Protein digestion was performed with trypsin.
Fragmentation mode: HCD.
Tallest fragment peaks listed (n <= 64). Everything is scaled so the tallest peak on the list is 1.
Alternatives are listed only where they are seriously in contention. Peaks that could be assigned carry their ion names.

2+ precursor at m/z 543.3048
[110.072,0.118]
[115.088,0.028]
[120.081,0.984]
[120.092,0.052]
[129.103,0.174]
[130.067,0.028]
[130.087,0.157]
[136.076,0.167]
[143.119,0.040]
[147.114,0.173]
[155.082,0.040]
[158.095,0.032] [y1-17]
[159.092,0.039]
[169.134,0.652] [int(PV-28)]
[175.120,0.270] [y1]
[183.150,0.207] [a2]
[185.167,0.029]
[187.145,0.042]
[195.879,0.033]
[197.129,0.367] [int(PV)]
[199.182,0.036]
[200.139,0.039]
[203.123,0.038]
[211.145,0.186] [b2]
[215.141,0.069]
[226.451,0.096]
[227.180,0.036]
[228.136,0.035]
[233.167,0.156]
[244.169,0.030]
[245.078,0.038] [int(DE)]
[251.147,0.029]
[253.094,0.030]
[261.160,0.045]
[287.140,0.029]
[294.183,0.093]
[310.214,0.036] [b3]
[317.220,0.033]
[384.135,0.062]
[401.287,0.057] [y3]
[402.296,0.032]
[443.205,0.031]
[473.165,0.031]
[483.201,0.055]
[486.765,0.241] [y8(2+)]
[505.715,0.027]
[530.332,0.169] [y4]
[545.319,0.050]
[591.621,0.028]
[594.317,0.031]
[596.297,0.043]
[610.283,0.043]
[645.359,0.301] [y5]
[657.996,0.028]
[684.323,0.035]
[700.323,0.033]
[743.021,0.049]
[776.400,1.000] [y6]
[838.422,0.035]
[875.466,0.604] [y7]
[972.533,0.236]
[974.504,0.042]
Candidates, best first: {"LPVMDELIR": "99%"}
Mods: none
Molecular formula: C48H84N12O14S
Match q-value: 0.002
Residues the ladder does not order: none